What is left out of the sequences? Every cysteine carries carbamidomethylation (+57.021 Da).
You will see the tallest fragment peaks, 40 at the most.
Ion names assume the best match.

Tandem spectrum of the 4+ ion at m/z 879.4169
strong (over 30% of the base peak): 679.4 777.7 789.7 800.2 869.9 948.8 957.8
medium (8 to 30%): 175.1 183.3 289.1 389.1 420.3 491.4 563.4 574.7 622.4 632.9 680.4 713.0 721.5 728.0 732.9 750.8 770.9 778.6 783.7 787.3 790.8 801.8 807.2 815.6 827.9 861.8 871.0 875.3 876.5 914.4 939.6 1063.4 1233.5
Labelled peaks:
m/z 175.1: y1
m/z 289.1: y3
m/z 420.3: y4
m/z 491.4: y5
m/z 622.4: y6
m/z 679.4: y7
m/z 680.4: y7 13C
m/z 713.0: b13 2+
m/z 728.0: b21 3+
m/z 777.7: b14 2+
m/z 789.7: b23 3+
m/z 801.8: y17 2+
m/z 827.9: b15 2+
m/z 875.3: parent-H2O 4+
m/z 948.8: b18-H2O 2+
m/z 957.8: b18 2+
m/z 1233.5: b24 2+
Potential peptides:
* TPGHPEYHFTTGVETTTGPLGQGVANSVGMAMGGR: 90%
Error: -0.6 ppm
Matched intensity: 49%
Taxon: Methylorubrum extorquens
Residues whose order the peaks leave open: T1-V13, T16-G18, P19-G21, Q22-G23, A25-V28

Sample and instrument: Taxon: Methylorubrum extorquens PA1. Experimental condition: strain: PA1; material: bacterial cells. Proteolysis: trypsin. Instrument: Orbitrap Fusion, HCD. MS2 resolution: low (0.5 m/z tolerance).